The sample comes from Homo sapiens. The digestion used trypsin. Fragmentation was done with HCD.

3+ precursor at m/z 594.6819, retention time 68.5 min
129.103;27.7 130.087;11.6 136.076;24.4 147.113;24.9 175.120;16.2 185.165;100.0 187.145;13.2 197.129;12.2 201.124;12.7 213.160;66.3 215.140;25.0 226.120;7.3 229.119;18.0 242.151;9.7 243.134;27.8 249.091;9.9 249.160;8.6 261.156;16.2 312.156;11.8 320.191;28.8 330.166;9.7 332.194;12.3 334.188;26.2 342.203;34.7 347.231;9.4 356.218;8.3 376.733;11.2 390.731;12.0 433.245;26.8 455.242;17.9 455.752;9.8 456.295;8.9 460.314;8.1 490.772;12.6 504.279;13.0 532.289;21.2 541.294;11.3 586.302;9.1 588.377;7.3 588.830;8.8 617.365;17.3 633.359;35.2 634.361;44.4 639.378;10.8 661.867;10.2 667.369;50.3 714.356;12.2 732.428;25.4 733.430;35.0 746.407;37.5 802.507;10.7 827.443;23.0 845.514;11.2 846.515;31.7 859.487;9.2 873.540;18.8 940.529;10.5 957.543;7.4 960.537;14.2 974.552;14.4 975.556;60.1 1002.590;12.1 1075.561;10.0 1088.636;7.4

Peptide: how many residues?
Number of residues: 15.

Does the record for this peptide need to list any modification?
Nope.

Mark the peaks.
y1-18 at 129.103, y1-17 at 130.087, imm Y at 136.076, y1 at 147.113, a2 at 249.160, b5^2 at 334.188, y3 at 347.231, b6^2 at 390.731, y4 at 460.314, b8^2 at 490.772, b9-18^2 at 532.289, b9^2 at 541.294, y5 at 588.377, b10-18^2 at 588.830, a5 at 639.378, b11^2 at 661.867, b5 at 667.369, y7 at 802.507, y8 at 873.540, y9 at 1002.590

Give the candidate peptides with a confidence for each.
YLRPHLEATLQLSLK
Probability correct: 99%
Close rivals: none found
Likely also present: VLELVSITANK, 2+, precursor 593.86. Ions: b2 at 213.160, y2 at 261.156, y3 at 332.194, b3 at 342.203, y4 at 433.245, y6 at 633.359, y7 at 732.428, y8 at 845.514, y9 at 974.552